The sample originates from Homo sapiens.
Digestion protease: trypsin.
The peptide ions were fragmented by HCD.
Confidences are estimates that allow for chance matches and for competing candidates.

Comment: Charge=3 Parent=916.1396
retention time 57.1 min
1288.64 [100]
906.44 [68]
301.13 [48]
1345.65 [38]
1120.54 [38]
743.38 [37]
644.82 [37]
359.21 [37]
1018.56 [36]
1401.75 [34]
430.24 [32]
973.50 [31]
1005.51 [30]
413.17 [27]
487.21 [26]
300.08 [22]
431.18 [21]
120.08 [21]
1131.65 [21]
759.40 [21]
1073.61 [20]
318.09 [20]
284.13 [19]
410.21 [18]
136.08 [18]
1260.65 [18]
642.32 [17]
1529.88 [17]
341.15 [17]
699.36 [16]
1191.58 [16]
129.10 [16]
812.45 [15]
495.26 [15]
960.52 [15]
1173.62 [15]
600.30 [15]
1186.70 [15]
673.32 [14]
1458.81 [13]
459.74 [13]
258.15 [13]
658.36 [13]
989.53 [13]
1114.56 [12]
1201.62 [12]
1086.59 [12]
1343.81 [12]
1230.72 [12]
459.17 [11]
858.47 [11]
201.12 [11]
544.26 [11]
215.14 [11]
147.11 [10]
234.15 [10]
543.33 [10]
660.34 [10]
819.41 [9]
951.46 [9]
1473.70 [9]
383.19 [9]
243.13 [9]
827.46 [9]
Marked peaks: 147.11 y1 +K, 234.15 y2 +S, 495.26 y4 +NF, 642.32 y5 +F, 743.38 y6 +T, 906.44 y7 +Y, 1005.51 y8 +V, 1120.54 y9 +D, 1191.58 y10 +A, 1288.64 y11 +P, 644.82 y11++, 1345.65 y12 +G, 673.32 y12++, 1473.70 y14 +GA, 960.52 b8, 1073.61 b9 +L, 1186.70 b10 +L, 1458.81 b14, 129.10 y1-H2O, 201.12 internal-LS, 215.14 internal-EL-CO, 243.13 internal-EL, 258.15 internal-LSG, 341.15 internal-GPAD, 383.19 internal-PADV, 120.08 immonium F, 136.08 immonium Y
Interpretation: (+43.01)-YVGELRKALLSGAGPADVYTFNFSK (0.75); YVGELRK(+43.01)ALLSGAGPADVYTFNFSK (0.10)
Protein: DNA repair protein XRCC4 (XRCC4, Q13426)
Protein positions: 66-90
Organism: Homo sapiens
Neutral mass: 2745.397 Da